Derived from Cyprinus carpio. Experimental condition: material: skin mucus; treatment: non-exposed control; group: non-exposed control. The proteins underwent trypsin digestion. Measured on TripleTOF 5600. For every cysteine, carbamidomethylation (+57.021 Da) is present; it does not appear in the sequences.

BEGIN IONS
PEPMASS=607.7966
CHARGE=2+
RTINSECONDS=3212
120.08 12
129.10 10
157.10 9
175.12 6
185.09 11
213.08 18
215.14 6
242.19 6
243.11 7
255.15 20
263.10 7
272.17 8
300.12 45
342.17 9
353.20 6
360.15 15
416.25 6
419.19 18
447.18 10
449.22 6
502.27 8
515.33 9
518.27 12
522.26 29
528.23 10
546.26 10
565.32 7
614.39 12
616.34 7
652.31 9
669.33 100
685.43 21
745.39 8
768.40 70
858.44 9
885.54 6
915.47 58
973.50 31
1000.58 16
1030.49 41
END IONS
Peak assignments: y1 +R = 175.12 | y2 +P = 272.17 | y4 +YS = 522.26 | y5 +F = 669.33 | y6 +V = 768.40 | y7 +F = 915.47 | y8 +D = 1030.49 | b2 +SP = 185.09 | b3 +D = 300.12 | b4 +F = 447.18 | b5 +V = 546.26 | y2-NH3 = 255.15 | y3-NH3 = 342.17 | y5-NH3 = 652.31 | b5-H2O = 528.23 | a2 = 157.10 | a4 = 419.19 | internal PD = 213.08 | internal DF = 263.10 | internal PDF = 360.15 | Imm-F = 120.08
Possible sequences:
  SPDFVFYSPR - 99%
PTMs: none
Formula: C58H79N13O16
Precursor error: +1.5 ppm
Share of listed intensity explained: 73%
Bond coverage: 7 of 9
Observed mass: 1213.579 Da
Residues the ladder does not order: S1-P2, Y7-S8